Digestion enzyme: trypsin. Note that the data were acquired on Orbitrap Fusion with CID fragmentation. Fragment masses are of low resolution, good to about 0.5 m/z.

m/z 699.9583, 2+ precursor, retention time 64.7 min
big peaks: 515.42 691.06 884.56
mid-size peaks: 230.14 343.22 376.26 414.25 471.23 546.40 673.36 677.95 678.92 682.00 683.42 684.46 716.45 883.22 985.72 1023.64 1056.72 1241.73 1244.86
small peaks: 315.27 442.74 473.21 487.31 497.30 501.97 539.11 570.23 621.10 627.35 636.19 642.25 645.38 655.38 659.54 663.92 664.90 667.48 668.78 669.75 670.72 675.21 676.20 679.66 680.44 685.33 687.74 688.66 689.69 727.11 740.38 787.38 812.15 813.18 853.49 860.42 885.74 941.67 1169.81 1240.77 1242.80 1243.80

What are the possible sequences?
[TMT6plex]-LATPAGLK[Acetyl]K[TMT6plex] - 99%

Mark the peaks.
884.56 -> y6, 515.42 -> b3, 691.06 -> precursor-H2O++, 1056.72 -> y8, 985.72 -> y7, 414.25 -> b2, 343.22 -> b1, 376.26 -> y1, 683.42 -> b5, 546.40 -> y2, 1023.64 -> b8, 716.45 -> y4, 853.49 -> b7, 487.31 -> a3, 315.27 -> a1, 655.38 -> a5, 659.54 -> y3, 885.74 -> y6 iso1, 497.30 -> b3-H2O, 740.38 -> b6, 442.74 -> y6++

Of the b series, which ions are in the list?
b1, b2, b3, b5, b6, b7 and b8.